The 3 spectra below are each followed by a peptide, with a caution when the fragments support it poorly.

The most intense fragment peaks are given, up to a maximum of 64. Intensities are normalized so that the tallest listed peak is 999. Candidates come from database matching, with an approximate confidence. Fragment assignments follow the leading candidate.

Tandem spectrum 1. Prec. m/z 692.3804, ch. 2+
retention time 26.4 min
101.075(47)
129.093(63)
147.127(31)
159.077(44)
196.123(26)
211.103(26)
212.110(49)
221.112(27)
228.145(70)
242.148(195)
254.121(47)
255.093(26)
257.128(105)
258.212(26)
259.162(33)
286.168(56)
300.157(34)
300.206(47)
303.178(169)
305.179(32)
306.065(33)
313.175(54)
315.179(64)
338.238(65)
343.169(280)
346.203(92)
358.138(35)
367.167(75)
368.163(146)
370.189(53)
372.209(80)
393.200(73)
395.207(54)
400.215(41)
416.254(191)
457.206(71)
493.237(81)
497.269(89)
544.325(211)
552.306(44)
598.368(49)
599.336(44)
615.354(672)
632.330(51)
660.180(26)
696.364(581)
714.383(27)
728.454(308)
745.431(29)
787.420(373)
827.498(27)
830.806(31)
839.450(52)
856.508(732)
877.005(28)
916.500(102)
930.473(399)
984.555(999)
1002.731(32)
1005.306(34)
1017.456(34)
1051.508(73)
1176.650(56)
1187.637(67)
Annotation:
- 303.178: y3
- 416.254: y4
- 544.325: y6
- 615.354: y7
- 728.454: y8
- 856.508: y9
- 984.555: y10
- 159.077: b2
- 400.215: b4
- 228.145: y2-H2O
- 242.148: int LQ
Likeliest peptide: SALQQQIAGAIGGR(+14.02)
Estimated probability: 85%
Other candidates: n/a
Theoretical neutral mass: 1382.7630 Da

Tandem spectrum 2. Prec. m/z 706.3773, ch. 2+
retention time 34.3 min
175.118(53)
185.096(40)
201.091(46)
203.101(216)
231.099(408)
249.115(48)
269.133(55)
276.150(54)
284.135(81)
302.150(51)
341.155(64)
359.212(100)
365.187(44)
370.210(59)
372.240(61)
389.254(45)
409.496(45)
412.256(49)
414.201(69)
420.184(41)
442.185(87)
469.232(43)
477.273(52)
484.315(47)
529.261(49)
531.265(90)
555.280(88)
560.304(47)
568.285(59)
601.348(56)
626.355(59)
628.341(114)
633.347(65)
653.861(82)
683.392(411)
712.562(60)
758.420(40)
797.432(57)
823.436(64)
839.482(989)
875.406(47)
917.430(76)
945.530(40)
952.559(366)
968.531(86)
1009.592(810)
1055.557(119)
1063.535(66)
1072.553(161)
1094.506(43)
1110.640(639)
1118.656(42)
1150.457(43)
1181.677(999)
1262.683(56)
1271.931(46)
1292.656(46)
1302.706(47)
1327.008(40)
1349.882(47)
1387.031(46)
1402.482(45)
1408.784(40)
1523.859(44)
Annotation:
- 389.254: y3
- 683.392: y5
- 839.482: y7
- 1009.592: y9
- 1110.640: y10
- 1181.677: y11
- 231.099: b2
- 555.280: b6-H2O
- 201.091: int EA
Likeliest peptide: TEATGLGVFFTVR(+14.02)
Estimated probability: 70%
Other candidates: n/a

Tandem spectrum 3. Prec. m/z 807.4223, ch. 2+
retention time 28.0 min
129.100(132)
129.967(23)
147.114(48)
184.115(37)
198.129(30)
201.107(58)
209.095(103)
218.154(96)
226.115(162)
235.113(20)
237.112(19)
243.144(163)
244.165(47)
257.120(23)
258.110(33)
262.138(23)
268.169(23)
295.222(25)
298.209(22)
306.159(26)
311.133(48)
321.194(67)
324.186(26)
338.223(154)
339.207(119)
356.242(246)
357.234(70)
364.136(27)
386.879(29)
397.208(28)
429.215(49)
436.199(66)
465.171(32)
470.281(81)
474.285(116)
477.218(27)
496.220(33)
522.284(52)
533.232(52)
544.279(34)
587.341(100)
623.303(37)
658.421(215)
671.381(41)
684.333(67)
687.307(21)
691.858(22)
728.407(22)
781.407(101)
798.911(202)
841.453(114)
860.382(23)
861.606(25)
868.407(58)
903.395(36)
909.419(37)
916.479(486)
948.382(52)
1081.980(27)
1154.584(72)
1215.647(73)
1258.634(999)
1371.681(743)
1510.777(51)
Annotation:
- 147.114: y1
- 218.154: y2
- 587.341: y5
- 916.479: y8
- 1258.634: y11
- 243.144: b2
- 470.281: b4
- 841.453: b7
- 226.115: b2-NH3
- 338.223: b3-H2O
- 339.207: b3-NH3
- 798.911: p-NH3^2+
Likeliest peptide: NKLNDLE(+14.02)DALQQAK
Estimated probability: 55%
Other candidates: NKLNDLEEALQQAK [30%]
The fragments do not clearly separate these candidates.

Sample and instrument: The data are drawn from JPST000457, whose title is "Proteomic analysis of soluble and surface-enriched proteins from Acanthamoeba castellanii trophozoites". The study profiles proteins of Acanthamoeba castellanii trophozoites to find candidates for immunodiagnosis and host infection. Soluble and surface-enriched protein fractions were separated by SDS-PAGE, and excised gel bands were analysed by LC-MS/MS. Protease used: trypsin.